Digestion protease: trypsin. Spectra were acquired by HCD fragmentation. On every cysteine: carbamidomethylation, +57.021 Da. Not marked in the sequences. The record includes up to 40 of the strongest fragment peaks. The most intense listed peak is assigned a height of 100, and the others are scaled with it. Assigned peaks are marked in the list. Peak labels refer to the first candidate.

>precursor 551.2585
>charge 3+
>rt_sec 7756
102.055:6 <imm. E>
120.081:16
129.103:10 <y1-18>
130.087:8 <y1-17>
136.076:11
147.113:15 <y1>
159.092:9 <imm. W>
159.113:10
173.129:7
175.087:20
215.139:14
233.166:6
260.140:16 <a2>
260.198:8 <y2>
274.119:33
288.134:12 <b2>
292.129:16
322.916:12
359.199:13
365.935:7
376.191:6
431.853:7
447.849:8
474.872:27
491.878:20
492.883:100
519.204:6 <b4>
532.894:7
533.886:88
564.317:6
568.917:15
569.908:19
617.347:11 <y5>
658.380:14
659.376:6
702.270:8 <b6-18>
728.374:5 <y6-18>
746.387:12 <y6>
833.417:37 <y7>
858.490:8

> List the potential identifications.
#1 TWACSNVSENGWLK (prob. 99%)

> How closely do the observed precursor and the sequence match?
theoretical_mz=551.2560; error=+4.6 ppm.

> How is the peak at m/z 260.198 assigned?
Peak at m/z 260.198, assigned y2: the last 2 residues (LK), charge 1+.

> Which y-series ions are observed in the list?
y1, y2, y5, y6 and y7.

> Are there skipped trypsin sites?
Zero.